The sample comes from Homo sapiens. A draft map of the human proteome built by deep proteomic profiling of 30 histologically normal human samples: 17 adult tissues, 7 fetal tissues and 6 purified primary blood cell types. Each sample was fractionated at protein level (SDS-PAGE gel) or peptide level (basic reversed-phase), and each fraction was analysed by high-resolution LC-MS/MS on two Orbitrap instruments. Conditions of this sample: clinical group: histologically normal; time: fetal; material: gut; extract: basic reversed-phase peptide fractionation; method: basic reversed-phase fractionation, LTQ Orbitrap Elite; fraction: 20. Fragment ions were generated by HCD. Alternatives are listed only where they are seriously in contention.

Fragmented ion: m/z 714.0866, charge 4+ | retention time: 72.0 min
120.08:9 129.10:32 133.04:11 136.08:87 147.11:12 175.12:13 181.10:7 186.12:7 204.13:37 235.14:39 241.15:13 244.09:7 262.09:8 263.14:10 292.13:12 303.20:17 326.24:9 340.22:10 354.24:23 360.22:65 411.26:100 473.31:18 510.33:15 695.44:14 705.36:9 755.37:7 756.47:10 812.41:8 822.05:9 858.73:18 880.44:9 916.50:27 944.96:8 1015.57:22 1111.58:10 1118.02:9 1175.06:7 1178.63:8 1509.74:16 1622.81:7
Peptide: VYQDLC(cam)WEHLSDEYVC(cam)SRPLVGK [firm, 99%]
Molecular formula: C126H189N33O39S2
Cleavages seen: 13 of 22
Source protein: Latent-transforming growth factor beta-binding protein 1 (LTBP1, Q14766)
Protein positions: 1521-1543
Neutral mass: 2852.317 Da
Annotation: 136.08: imm(Y) | 235.14: a2 | 204.13: y2 | 129.10: y1-18 | 916.50: y8 | 1015.57: y9 | 303.20: y3 | 1509.74: y13 | 292.13: int(YQ) | 147.11: y1 | 133.04: imm(C(cam)) | 263.14: b2 | 756.47: y7 | 1118.02: y18^2+ | 880.44: y15^2+ | 1178.63: y10 | 944.96: y16^2+ | 186.12: y2-18 | 244.09: int(QD) | 1622.81: y14 | 755.37: y13^2+